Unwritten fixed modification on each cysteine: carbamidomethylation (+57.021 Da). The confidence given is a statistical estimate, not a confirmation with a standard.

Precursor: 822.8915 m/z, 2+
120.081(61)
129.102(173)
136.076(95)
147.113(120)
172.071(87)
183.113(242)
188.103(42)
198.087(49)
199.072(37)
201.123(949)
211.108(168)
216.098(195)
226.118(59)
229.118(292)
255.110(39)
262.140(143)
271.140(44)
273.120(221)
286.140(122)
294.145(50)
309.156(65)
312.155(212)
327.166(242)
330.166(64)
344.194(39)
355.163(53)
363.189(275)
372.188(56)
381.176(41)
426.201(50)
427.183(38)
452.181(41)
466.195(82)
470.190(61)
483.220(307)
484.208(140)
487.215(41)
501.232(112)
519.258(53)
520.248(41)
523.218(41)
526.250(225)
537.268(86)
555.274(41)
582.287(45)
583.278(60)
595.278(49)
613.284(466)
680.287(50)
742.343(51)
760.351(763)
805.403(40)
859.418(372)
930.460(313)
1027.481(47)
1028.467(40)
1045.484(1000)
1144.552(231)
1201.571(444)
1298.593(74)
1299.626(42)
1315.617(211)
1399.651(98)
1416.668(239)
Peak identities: 120.081 immonium F | 129.102 y1-H2O | 136.076 immonium Y | 147.113 y1 | 172.071 internal-NG | 188.103 internal-TN-CO | 198.087 internal-TN-H2O | 201.123 a2 | 211.108 b2-H2O | 216.098 internal-TN | 229.118 b2 | 255.110 internal-TNG-H2O | 262.140 y2 | 271.140 internal-NGV | 273.120 internal-TNG | 286.140 internal-VDA | 312.155 b3-H2O | 330.166 b3 | 363.189 y3 | 372.188 internal-VTNG | 426.201 b4-H2O | 427.183 b4-NH3 | 483.220 b5-H2O | 484.208 b5-NH3 | 501.232 b5 | 526.250 y4 | 582.287 b6-H2O | 583.278 b6-NH3 | 595.278 y5-H2O | 613.284 y5 | 742.343 y6-H2O | 760.351 y6 | 859.418 y7 | 930.460 y8 | 1027.481 y9-H2O | 1028.467 y9-NH3 | 1045.484 y9 | 1144.552 y10 | 1201.571 y11 | 1298.593 y12-NH3 | 1315.617 y12 | 1399.651 y13-NH3 | 1416.668 y13
Matches:
#1 EVTNGVDAVFSYTDK [near certain, 99%]
PTMs: none
Calculated monoisotopic mass: 1643.7679 Da
Explained intensity: 86%
Bonds covered: 13 of 14
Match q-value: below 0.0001
Order not fixed by the main ion series: E1-V2

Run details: The sample analysed here came from Dicentrarchus labrax. Conditions of this sample: material: blood serum. For digestion, trypsin was used. MS instrument: Orbitrap Exploris 480.